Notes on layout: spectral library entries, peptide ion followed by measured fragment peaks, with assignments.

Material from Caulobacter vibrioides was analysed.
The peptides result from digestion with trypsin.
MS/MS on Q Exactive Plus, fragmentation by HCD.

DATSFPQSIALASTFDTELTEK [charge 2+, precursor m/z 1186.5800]
187.072 : 25 b2
226.118 : 61 internal PQ
228.227 : 11
270.109 : 12 b3-H2O
288.120 : 8 b3
295.140 : 22 internal PQS-H2O
302.370 : 7
313.150 : 23 internal PQS
339.131 : 46
357.139 : 34 b4-H2O
375.150 : 7 b4
390.165 : 7
408.222 : 24
426.238 : 7
479.260 : 7
486.199 : 12
490.286 : 23 y4
497.272 : 10 internal PQSIA
504.209 : 31 b5-H2O
720.377 : 10 y6
835.401 : 7 y7
917.459 : 9 y17-NH3++
925.972 : 27 y17++
982.475 : 8 y8
1000.498 : 8
1083.514 : 9 y9
1170.543 : 59 y10
1241.591 : 67 y11
1354.675 : 28 y12
1355.662 : 28
1425.705 : 78 y13
1538.779 : 23 y14
1625.817 : 36 y15
1850.938 : 100 y17
Probability correct: 99%

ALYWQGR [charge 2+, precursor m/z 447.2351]
66.999 : 4
70.066 : 3
71.086 : 1
72.082 : 1
73.048 : 8
75.045 : 1
84.045 : 2 Q-NH3 immonium
84.082 : 1
85.102 : 1
86.097 : 83 L/I immonium
89.060 : 2
91.058 : 18
92.057 : 1
93.055 : 3
101.071 : 4 Q immonium
112.087 : 2 R-NH3 immonium
115.087 : 1
119.049 : 1
120.081 : 1
129.102 : 2
130.050 : 2
130.065 : 2
132.081 : 2
133.086 : 1
136.076 : 91 Y immonium
147.076 : 3
149.023 : 3
149.045 : 2
157.133 : 100 a2
158.093 : 2 y1-NH3
159.092 : 11 W immonium
167.055 : 11
168.055 : 2
169.052 : 5
170.060 : 1
175.119 : 10 y1
185.128 : 28 b2
187.086 : 3
187.144 : 3
191.081 : 12
215.138 : 1
223.063 : 2
225.042 : 2
227.040 : 2
232.140 : 11 y2
249.160 : 7 internal LY-CO
265.130 : 3 y4-NH3++
273.642 : 2 y4++
277.154 : 1 internal LY
298.119 : 1
303.171 : 2
315.144 : 3 internal WQ
322.155 : 11 internal YW-CO
325.161 : 2
326.145 : 2
332.663 : 2
342.187 : 2 y3-H2O
343.017 : 3
343.172 : 6 y3-NH3
344.995 : 3
348.191 : 2 b3
350.149 : 7 internal YW
355.174 : 5 y5++
359.028 : 10
360.199 : 34 y3
361.026 : 52
416.707 : 1
431.084 : 2
478.211 : 2 internal YWQ
511.240 : 2
512.225 : 2
529.254 : 3 y4-NH3
533.321 : 1
546.278 : 55 y4
561.312 : 2
692.317 : 2 y5-NH3
709.341 : 65 y5
747.386 : 1
822.421 : 2 y6
Probability correct: 99%